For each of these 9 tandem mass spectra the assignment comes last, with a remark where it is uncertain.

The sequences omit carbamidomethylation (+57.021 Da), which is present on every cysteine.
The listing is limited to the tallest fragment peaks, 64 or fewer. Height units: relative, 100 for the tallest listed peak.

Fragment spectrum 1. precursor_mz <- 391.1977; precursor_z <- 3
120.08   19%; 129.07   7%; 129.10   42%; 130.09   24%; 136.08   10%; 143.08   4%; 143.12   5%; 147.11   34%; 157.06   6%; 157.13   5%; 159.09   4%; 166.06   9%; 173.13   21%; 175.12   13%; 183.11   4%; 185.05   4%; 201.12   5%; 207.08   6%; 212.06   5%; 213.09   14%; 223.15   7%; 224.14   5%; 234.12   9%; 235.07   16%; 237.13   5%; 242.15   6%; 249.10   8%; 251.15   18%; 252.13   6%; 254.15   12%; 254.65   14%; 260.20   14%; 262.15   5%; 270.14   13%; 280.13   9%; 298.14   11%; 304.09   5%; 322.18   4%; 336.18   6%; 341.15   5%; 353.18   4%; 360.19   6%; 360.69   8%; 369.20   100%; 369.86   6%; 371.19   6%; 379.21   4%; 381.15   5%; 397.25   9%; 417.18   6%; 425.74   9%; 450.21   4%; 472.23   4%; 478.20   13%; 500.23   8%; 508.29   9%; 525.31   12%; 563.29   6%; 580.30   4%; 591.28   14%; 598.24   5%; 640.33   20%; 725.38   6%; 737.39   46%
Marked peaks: 147.11 y(1), 260.20 y(2), 397.25 y(3), 525.31 y(4), 640.33 y(5), 737.39 y(6), 369.20 y(6)^2+, 425.74 y(7)^2+, 235.07 b(2), 129.10 y(1)-18, 130.09 y(1)-17, 508.29 y(4)-17, 254.65 y(4)-17^2+, 360.19 y(6)-18^2+, 360.69 y(6)-17^2+, 304.09 b(3)-18, 371.19 b(4)-64, 417.18 b(4)-18, 207.08 a(2), 369.86 prec-64^3+, 173.13 int(SL-28), 183.11 int(SL-18), 201.12 int(SL), 213.09 int(PD), 223.15 int(HI-28), 251.15 int(HI), 341.15 int(PDQ), 379.21 int(QHI), 381.15 int(DQH), 478.20 int(PDQH), 591.28 int(PDQHI)
Proposed sequence: M[+15.9949]SSLPDQHIK, 99%

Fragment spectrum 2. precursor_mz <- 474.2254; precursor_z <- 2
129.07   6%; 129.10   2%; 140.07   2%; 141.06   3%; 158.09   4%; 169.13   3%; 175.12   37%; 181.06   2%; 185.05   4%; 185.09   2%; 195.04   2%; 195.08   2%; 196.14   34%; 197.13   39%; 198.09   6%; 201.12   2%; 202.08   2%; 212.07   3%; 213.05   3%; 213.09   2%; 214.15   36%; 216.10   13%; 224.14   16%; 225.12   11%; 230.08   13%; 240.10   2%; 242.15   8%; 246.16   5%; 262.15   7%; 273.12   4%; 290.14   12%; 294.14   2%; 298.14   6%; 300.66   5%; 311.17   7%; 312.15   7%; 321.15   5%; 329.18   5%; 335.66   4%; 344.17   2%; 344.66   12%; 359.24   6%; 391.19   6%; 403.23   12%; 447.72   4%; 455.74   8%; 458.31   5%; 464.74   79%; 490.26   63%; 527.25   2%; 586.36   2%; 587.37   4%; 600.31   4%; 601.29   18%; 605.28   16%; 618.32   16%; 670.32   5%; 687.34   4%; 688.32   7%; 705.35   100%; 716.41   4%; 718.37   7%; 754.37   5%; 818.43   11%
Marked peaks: 175.12 y(1), 262.15 y(2), 391.19 y(3), 490.26 y(4), 605.28 y(5), 718.37 y(6), 230.08 b(2), 158.09 y(1)-17, 294.14 y(5)-18^2+, 212.07 b(2)-18, 213.05 b(2)-17, 202.08 a(2)
Proposed sequence: DNLDVESR, 99%

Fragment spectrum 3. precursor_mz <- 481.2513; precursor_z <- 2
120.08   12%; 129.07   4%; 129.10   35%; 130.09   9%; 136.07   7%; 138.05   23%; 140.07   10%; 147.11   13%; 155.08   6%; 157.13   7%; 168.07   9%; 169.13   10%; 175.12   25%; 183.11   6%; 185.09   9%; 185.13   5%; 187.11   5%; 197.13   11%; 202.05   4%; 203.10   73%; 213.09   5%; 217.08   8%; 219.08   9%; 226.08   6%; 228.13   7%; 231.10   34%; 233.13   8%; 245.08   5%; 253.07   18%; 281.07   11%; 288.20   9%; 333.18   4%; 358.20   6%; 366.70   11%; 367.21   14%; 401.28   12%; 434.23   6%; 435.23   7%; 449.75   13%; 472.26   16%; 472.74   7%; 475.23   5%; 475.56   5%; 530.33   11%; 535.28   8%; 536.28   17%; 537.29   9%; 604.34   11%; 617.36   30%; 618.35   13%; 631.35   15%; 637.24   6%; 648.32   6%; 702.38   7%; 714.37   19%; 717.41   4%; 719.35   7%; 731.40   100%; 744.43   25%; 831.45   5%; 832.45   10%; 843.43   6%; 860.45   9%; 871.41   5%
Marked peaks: 175.12 y(1), 288.20 y(2), 401.28 y(3), 530.33 y(4), 617.36 y(5), 731.40 y(6), 860.45 y(7), 231.10 b(2), 714.37 y(6)-17, 213.09 b(2)-18, 203.10 a(2), 217.08 int(SE)
Proposed sequence: TENSELIR, 99%

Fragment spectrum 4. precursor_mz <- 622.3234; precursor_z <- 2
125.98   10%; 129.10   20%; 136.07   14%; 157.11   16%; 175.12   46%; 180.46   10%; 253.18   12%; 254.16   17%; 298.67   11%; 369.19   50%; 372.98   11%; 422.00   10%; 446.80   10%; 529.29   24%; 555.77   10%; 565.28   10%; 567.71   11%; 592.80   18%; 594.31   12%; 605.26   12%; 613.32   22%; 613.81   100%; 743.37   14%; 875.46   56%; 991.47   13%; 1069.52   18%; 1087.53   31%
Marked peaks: 175.12 y(1), 875.46 y(8), 1087.53 y(10), 254.16 b(2), 369.19 b(3), 1069.52 b(10), 157.11 y(1)-18, 613.32 prec-18^2+, 613.81 prec-17^2+
Proposed sequence: RPDSVLGNTER, 90%

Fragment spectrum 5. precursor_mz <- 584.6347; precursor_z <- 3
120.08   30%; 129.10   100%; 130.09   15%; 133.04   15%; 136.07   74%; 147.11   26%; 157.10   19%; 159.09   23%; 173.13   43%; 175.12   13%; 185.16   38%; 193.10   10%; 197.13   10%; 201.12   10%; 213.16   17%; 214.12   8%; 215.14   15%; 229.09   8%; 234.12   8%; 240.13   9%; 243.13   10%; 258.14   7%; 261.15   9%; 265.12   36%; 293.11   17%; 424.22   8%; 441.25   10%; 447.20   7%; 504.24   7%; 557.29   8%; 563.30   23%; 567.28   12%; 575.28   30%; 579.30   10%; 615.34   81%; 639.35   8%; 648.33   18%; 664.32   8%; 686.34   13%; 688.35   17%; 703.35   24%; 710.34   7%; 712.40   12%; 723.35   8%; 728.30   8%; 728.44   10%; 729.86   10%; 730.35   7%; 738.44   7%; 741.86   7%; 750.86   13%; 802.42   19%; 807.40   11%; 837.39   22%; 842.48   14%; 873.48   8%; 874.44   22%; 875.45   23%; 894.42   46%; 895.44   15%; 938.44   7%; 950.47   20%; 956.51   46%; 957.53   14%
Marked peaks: 147.11 y(1), 723.35 y(5), 837.39 y(6), 950.47 y(7), 741.86 y(12)^2+, 703.35 b(6), 802.42 b(7), 648.33 b(11)^2+, 729.86 b(12)^2+, 129.10 y(1)-18, 130.09 y(1)-17, 557.29 b(5)-18, 686.34 b(6)-17, 120.08 imm F, 136.07 imm Y
Proposed sequence: RLM[+15.9949]ASQVLNHEYFK, 99%

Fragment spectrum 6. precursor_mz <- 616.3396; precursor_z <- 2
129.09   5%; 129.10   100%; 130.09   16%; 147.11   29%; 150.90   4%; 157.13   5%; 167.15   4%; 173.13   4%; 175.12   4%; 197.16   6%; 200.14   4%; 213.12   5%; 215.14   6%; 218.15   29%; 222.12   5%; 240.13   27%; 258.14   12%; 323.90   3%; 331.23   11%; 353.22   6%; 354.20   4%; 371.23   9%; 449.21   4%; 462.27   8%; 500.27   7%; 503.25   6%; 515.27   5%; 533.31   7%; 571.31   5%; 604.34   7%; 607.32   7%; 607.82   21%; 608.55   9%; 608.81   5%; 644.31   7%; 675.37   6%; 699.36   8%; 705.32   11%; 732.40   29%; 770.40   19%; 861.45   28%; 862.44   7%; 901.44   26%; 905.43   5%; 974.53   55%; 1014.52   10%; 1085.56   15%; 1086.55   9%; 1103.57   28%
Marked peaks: 147.11 y(1), 218.15 y(2), 331.23 y(3), 462.27 y(4), 533.31 y(5), 604.34 y(6), 675.37 y(7), 732.40 y(8), 861.45 y(9), 974.53 y(10), 1103.57 y(11), 258.14 b(2), 371.23 b(3), 500.27 b(4), 699.36 b(7), 770.40 b(8), 901.44 b(9), 1014.52 b(10), 1085.56 b(11), 129.10 y(1)-18, 130.09 y(1)-17, 200.14 y(2)-18, 1086.55 y(11)-17, 240.13 b(2)-18, 353.22 b(3)-18, 354.20 b(3)-17, 607.32 prec-18^2+, 607.82 prec-17^2+
Proposed sequence: KELEGAAAMLAK, 99%

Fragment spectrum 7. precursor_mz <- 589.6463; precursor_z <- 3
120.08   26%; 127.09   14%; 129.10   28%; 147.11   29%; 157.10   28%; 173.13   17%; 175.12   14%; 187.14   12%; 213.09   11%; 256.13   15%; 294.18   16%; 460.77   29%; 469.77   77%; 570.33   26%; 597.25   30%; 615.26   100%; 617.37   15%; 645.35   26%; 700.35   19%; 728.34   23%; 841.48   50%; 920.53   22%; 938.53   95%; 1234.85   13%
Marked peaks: 147.11 y(1), 294.18 y(2), 570.33 y(4), 841.48 y(7), 938.53 y(8), 469.77 y(8)^2+, 615.26 b(6), 728.34 b(7), 129.10 y(1)-18, 920.53 y(8)-18, 460.77 y(8)-18^2+, 597.25 b(6)-18, 157.10 a(2), 700.35 a(7), 256.13 int(TPG), 120.08 imm F
Proposed sequence: SPTEAEITPGTIYIFK, 90%

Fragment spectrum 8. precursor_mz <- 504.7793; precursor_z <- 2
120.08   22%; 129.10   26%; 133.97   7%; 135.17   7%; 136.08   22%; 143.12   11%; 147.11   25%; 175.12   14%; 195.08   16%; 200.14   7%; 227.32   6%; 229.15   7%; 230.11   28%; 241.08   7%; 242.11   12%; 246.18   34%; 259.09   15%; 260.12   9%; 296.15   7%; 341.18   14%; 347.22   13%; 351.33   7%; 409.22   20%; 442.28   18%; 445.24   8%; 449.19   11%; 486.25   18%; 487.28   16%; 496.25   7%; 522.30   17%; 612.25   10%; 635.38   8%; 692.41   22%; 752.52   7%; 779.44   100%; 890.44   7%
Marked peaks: 175.12 y(1), 409.22 y(3), 522.30 y(4), 635.38 y(5), 692.41 y(6), 779.44 y(7), 230.11 b(2), 445.24 y(8)-18^2+, 120.08 imm F
Proposed sequence: TQSGLLSFR, 99%

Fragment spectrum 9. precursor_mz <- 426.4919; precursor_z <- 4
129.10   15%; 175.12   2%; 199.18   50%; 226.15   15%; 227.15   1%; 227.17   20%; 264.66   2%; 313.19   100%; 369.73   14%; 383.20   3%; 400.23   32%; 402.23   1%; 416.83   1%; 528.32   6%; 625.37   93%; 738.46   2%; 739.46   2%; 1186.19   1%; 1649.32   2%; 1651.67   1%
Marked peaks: 528.32 y(5), 264.66 y(5)^2+, 625.37 y(6), 313.19 y(6)^2+, 129.10 y(1)-18, 226.15 int(KP)
Proposed sequence: APAEKPSKPTAPPGVQK, 60%

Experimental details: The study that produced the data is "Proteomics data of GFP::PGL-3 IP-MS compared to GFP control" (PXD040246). Sample source (organism): Caenorhabditis elegans. Experimental condition: material: embryos; treatment: heat stress (26 °C); extract: GFP-Trap immunoprecipitation. Proteins were cut into peptides with trypsin. Fragmentation was carried out by HCD, with Orbitrap Exploris 480 as the instrument.